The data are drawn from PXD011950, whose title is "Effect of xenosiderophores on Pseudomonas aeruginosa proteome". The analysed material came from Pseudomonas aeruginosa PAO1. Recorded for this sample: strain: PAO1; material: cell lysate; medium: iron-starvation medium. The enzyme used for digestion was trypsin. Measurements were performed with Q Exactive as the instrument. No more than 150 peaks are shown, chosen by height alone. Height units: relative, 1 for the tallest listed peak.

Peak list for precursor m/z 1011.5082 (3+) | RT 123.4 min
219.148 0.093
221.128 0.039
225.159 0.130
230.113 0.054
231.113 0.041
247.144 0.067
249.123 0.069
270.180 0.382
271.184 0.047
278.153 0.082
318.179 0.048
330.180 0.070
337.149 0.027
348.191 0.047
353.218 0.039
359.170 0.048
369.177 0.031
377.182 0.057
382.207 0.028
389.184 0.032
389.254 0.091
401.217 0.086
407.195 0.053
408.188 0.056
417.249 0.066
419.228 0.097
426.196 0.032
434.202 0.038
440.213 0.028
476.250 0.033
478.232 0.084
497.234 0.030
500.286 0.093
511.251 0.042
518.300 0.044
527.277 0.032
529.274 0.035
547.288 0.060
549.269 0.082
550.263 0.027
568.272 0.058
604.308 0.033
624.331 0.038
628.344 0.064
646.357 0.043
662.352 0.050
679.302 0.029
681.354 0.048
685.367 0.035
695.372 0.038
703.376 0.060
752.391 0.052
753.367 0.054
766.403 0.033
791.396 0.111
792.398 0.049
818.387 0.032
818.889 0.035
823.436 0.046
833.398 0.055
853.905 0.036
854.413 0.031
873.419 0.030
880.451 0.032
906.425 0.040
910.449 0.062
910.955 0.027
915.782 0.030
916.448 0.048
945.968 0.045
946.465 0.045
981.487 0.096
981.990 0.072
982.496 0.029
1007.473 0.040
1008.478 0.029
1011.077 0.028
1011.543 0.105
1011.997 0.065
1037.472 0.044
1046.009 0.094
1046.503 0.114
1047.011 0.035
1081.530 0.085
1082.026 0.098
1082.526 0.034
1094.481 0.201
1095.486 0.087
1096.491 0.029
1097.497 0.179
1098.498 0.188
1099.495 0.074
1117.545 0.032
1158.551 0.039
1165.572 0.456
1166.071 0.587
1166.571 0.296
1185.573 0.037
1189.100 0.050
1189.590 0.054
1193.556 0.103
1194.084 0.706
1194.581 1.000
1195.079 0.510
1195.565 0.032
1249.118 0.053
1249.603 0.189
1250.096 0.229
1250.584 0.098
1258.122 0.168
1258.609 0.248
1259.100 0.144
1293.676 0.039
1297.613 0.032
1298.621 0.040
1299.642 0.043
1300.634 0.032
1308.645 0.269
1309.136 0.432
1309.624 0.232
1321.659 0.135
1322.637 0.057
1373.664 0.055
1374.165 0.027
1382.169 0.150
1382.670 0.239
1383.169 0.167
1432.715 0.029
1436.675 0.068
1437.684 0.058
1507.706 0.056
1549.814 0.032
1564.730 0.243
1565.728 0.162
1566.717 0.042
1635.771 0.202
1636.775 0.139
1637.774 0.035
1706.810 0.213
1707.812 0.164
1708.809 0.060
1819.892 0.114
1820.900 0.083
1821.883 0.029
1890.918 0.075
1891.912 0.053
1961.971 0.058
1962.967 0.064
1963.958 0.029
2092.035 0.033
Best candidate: VAVFTQGPAAEAALAAGADKVGMDELAAEMK, probability 99%
Mods: none
Molecular formula: C131H214N34O44S2
Calculated mass: 3031.4995 Da
Precursor error: +1.1 ppm
Matched intensity: 78%
Cleavages seen: 26 of 30
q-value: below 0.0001
Protein match: Large ribosomal subunit protein uL1 (rplA, Q9HWC6)
Taxon: Pseudomonas aeruginosa
Precursor neutral mass: 3031.503 Da
Fragment matches: internal VF-CO = 219.15, internal FT-CO = 221.13, internal TQ = 230.11, internal FT-H2O = 231.11, internal VF = 247.14, internal FT = 249.12, b3 = 270.18, b3 isotope = 271.18, y2 = 278.15, internal AVF = 318.18, internal VFT-H2O = 330.18, internal VFT = 348.19, internal FTQ-H2O = 359.17, internal PAAE = 369.18, internal FTQ = 377.18, y3-H2O = 389.18, a4 = 389.25, y3 = 407.20, b4 = 417.25, internal AVFT = 419.23, internal FTQG = 434.20, internal PAAEA = 440.21, internal VFTQ = 476.25, y4 = 478.23, b5-H2O = 500.29, internal PAAEAA = 511.25, b5 = 518.30, y5 = 549.27, b6-H2O = 628.34, b6 = 646.36, y6 = 662.35, b7-H2O = 685.37, b7 = 703.38, y7 = 791.40, y7 isotope = 792.40, y16++ = 818.39, y16++ isotope = 818.89, y17++ = 853.91, y17++ isotope = 854.41, y8 = 906.43, y18++ = 910.45, y18++ isotope = 910.96, y19++ = 945.97, y19++ isotope = 946.47, y20++ = 981.49, y20++ isotope = 981.99, y20++ 2nd isotope = 982.50, y9 = 1037.47, y21++ = 1046.01, y21++ isotope = 1046.50, y21++ 2nd isotope = 1047.01, y22++ = 1081.53, y22++ isotope = 1082.03, y22++ 2nd isotope = 1082.53, y10 = 1094.48, y10 isotope = 1095.49, y10 2nd isotope = 1096.49, y24++ = 1165.57, y24++ isotope = 1166.07, y24++ 2nd isotope = 1166.57, y11 = 1193.56, y25++ = 1194.08, y25++ isotope = 1194.58, y25++ 2nd isotope = 1195.08, y26-H2O++ = 1249.12, y26-NH3++ = 1249.60, y26-NH3++ isotope = 1250.10, y26++ = 1258.12, y27-H2O++ = 1299.64, y27++ = 1308.65, y27++ isotope = 1309.14, y12 = 1321.66, y28-NH3++ = 1373.66, y28-NH3++ isotope = 1374.17, y28++ = 1382.17, y28++ isotope = 1382.67, y28++ 2nd isotope = 1383.17, y13 = 1436.68, y13 isotope = 1437.68, y14 = 1507.71, y15 = 1564.73, y15 isotope = 1565.73, y16 = 1635.77, y16 isotope = 1636.78, y16 2nd isotope = 1637.77, y17 = 1706.81, y17 isotope = 1707.81, y17 2nd isotope = 1708.81, y18 = 1819.89, y18 isotope = 1820.90, y19 = 1890.92, y19 isotope = 1891.91, y20 = 1961.97, y20 isotope = 1962.97, y20 2nd isotope = 1963.96